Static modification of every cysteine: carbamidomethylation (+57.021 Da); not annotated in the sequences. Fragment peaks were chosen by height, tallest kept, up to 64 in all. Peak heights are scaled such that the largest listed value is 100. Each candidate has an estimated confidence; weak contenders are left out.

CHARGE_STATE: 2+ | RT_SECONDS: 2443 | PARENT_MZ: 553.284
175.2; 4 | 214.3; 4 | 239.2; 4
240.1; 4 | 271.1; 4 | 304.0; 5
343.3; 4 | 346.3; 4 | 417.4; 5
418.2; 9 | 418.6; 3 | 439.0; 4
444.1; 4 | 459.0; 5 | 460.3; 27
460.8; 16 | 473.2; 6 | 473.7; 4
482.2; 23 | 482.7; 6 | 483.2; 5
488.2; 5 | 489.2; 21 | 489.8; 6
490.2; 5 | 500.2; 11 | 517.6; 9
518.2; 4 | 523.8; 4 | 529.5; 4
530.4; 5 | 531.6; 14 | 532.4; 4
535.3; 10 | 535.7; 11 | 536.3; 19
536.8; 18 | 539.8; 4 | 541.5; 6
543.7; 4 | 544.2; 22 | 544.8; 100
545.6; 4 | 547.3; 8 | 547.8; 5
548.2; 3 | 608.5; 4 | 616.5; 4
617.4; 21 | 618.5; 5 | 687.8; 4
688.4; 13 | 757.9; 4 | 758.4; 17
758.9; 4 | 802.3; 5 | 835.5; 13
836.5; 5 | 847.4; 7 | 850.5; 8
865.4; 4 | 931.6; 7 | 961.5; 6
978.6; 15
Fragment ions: y1+ 175.2, y3+ 417.4, y4+ 530.4, y5+ 617.4, y6+ 688.4, y7+ 835.5, y8++ 482.2, b3+ 271.1, b4+ 418.2, b5+ 489.2, b9+ 931.6, p-H2O++ 544.2, y5+ isotope 618.5, y7+ isotope 836.5
Proposed sequence: AAQM(+15.99)ASLLER, probability 0.99
Modifications: oxidation on M4; Bond coverage: 7 of 9; Source protein: Calponin-homology (CH) domain-containing protein (AB1Y20_004904, A0AB34IZJ4); Position in protein: 533-542; Species: Prymnesium parvum

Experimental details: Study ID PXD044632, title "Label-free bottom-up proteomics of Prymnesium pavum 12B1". organism=Prymnesium parvum. The digestion used trypsin. Tandem mass spectra were obtained on Orbitrap Fusion by means of CID fragmentation. Expect fragment mass errors of up to 0.5 m/z.